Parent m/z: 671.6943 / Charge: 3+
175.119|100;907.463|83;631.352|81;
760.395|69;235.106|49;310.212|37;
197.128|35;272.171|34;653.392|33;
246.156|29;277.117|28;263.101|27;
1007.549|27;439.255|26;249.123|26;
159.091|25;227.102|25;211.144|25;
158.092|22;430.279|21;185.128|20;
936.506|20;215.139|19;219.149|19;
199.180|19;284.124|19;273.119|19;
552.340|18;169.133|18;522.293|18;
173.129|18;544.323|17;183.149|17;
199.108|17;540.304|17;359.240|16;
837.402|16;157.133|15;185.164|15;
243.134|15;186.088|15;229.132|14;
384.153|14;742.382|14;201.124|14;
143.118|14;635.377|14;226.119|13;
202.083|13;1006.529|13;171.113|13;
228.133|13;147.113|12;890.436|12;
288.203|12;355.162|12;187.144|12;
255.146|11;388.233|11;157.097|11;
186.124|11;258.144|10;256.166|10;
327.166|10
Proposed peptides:
1. IPVLETPEGAVFESNAIAR: very high, 99%
PTMs: none
Elemental formula: C90H145N23O29
Monoisotopic mass: 2012.0579 Da
Mass error: +1.6 ppm
Matched intensity: 74%
Bond coverage: 14 of 18
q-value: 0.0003
Ions assigned:
143.118  int(AV-CO)
157.133  int(AI-CO)
158.092  y1-NH3
169.133  int(PV-CO)
171.113  int(AV)
175.119  y1
183.149  a2
185.128  int(AI)
186.088  int(NA)
197.128  int(PV)
199.108  int(TP)
202.083  int(SN)
211.144  b2
215.139  int(LE-CO)
227.102  int(PE)
228.133  int(GAV)
229.132  y2-NH3
243.134  int(LE)
246.156  y2
249.123  int(FE-CO)
256.166  int(AIA)
273.119  int(SNA)
277.117  int(FE)
284.124  int(PEG)
310.212  b3
355.162  int(PEGA)
359.240  y3
430.279  y4
439.255  int(PVLE)
540.304  int(PVLET)
544.323  y5
552.340  b5
631.352  y6
635.377  b6-H2O
653.392  b6
742.382  y7-H2O
760.395  y7
890.436  y8-NH3
907.463  y8
936.506  b9
1006.529  y9
1007.549  b10

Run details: The peptides result from digestion with trypsin. Tandem mass spectra were obtained by HCD.